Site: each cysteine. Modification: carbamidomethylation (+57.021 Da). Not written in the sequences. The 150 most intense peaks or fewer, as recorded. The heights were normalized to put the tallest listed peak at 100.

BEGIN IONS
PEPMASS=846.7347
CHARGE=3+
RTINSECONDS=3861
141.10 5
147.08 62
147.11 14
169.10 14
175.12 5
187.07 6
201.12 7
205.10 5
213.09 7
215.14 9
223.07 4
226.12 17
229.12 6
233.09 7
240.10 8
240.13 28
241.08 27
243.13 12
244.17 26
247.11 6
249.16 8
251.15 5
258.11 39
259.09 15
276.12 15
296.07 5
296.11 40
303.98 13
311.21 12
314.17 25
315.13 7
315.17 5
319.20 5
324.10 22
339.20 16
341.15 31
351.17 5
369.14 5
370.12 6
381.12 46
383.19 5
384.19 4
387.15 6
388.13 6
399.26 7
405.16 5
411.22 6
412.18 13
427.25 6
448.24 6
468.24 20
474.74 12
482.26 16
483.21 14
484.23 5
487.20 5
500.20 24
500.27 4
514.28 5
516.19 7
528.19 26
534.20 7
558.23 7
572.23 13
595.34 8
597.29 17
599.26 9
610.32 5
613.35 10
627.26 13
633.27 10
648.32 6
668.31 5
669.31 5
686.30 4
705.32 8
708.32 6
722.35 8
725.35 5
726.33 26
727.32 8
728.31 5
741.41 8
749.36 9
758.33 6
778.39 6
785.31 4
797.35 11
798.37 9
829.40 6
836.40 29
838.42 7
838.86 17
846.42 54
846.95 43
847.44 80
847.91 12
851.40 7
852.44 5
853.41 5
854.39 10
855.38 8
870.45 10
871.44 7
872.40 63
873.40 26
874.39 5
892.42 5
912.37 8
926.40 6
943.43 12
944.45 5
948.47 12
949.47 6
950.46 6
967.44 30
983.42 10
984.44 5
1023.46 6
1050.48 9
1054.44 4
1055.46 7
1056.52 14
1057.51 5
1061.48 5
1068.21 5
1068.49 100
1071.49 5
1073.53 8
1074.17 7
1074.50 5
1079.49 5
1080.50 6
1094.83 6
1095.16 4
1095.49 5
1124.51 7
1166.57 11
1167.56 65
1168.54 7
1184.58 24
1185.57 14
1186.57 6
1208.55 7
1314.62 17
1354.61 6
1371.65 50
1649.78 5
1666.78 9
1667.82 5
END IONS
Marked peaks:
- y1, 147.08
- y2, 276.12
- y3, 405.16
- y4, 534.20
- y5, 633.27
- y8, 872.40
- y9, 943.43
- y13, 1354.61
- b2, 243.13
- b3, 314.17
- b4, 427.25
- b5, 514.28
- b6, 613.35
- b7, 741.41
- b8, 870.45
- b10, 1056.52
- b11, 1184.58
- b16, 1666.78
- y2-H2O, 258.11
- y2-NH3, 259.09
- y3-H2O, 387.15
- y3-NH3, 388.13
- y4-H2O, 516.19
- y6-H2O, 686.30
- y7-NH3, 758.33
- y8-H2O, 854.39
- y9-NH3, 926.40
- b6-H2O, 595.34
- b8-H2O, 852.44
- b11-H2O, 1166.57
- b11-NH3, 1167.56
- b16-NH3, 1649.78
- a2, 215.14
- a4, 399.26
- AAP internal, 240.13
- QEG internal, 315.13
- PAAV internal, 339.20
- PQD internal, 341.15
- GEQP internal, 412.18
- PAAVE internal, 468.24
- VEEE internal, 487.20
- PAAVEE internal, 597.29
- y8+i, 873.40
- b10+i, 1057.51
- b11+i, 1185.57
- b11+2i, 1186.57
Candidate: LEALSVQEGEQPQDAAPAAVEEEQ - 0.99
Chemical formula: C106H168N28O44
Precursor mass error: +2.1 ppm
Share of listed intensity explained: 35%
Species: Bos taurus

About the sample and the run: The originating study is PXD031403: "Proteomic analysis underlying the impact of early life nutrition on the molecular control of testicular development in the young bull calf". Taxon: Bos taurus. Protease used: trypsin. Setup: Q Exactive, HCD.